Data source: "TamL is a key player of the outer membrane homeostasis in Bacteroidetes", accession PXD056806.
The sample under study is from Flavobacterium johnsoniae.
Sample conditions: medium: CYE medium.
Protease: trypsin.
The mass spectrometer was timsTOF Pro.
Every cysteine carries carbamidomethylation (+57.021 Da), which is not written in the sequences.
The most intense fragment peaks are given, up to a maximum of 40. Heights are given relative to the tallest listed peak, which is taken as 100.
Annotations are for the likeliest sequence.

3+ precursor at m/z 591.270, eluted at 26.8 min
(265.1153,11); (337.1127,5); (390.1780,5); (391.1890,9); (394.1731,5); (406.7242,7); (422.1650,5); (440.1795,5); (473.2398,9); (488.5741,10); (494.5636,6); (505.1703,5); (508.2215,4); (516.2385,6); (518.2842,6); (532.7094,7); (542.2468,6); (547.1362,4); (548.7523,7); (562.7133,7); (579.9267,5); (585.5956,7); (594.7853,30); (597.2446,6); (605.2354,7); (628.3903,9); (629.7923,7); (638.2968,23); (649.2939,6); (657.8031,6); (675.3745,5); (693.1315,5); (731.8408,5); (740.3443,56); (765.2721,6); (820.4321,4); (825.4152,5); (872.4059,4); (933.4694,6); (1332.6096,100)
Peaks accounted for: {"a2": 265.1153, "b3-H2O": 422.1650, "b3": 440.1795, "y8²⁺": 473.2398, "precursor-NH3³⁺": 585.5956, "y11²⁺": 594.7853, "y5": 628.3903, "y12-NH3²⁺": 629.7923, "y12²⁺": 638.2968, "y13-H2O²⁺": 657.8031, "y14²⁺": 740.3443, "y13": 1332.6096}
Best match: EYFGSGGESDDSRPIR - fairly confident
Molecular formula: C74H110N22O29; Monoisotopic mass: 1770.7809 Da; Cleavages seen: 6 of 15; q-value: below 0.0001; Source protein: N-acetylmuramoyl-L-alanine amidase (SAMN05444388_10255, A0A1M6XRN2)